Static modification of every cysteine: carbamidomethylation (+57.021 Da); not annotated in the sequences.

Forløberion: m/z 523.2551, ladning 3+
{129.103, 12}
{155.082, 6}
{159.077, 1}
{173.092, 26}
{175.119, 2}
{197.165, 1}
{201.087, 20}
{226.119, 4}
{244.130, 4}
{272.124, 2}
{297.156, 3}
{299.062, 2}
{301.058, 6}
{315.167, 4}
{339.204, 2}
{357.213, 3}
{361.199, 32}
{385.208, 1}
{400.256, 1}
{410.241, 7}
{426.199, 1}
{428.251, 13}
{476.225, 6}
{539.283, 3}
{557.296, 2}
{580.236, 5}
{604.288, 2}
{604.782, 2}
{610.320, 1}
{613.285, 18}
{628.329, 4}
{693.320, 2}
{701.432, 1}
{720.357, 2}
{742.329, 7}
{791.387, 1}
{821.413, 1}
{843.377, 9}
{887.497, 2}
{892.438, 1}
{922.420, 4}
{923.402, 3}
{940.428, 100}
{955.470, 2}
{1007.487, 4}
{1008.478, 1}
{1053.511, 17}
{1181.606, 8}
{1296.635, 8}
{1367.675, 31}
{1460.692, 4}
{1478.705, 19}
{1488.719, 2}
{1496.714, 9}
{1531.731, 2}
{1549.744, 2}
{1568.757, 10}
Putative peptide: AEADKLPTEHDWR
How sure: 99%
Formula: C68H102N20O23
Calculated mass: 1566.7427 Da
Bonds covered: 12 of 12
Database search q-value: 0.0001
Protein match: Digestive cysteine proteinase 2 (LOC113494464, A0A7E5VJZ2)
Location: 330-342
Stretches of unproven order: none
What each peak is: {"y1": 175.119, "y2": 361.199, "y3": 476.225, "y4": 613.285, "y5": 742.329, "y6": 843.377, "y7": 940.428, "y8": 1053.511, "y9": 1181.606, "y10": 1296.635, "y11": 1367.675, "y12": 1496.714, "b2": 201.087, "b3": 272.124, "b6": 628.329, "b9": 955.470, "b11^2": 604.288, "y7-H2O": 922.420, "y7-NH3": 923.402, "y12-H2O": 1478.705, "b6-H2O": 610.320, "a2": 173.092, "a3": 244.130, "ADK internal": 315.167, "DKL internal": 357.213, "ADKL internal": 428.251, "PTEHD internal": 580.236}

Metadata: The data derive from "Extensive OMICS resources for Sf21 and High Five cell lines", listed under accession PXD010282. The study covers Spodoptera frugiperda and Trichoplusia ni. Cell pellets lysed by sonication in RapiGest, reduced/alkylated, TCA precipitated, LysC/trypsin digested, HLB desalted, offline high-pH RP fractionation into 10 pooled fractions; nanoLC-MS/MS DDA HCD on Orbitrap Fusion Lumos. Conditions of this sample: strain: High Five; material: cells; extract: tryptic peptides, high pH reversed-phase prefractionated; method: MaxQuant Andromeda peak list, HCD FTMS. Protein digestion was performed with trypsin. The software merged each recognised isotope cluster into one peak at charge 1.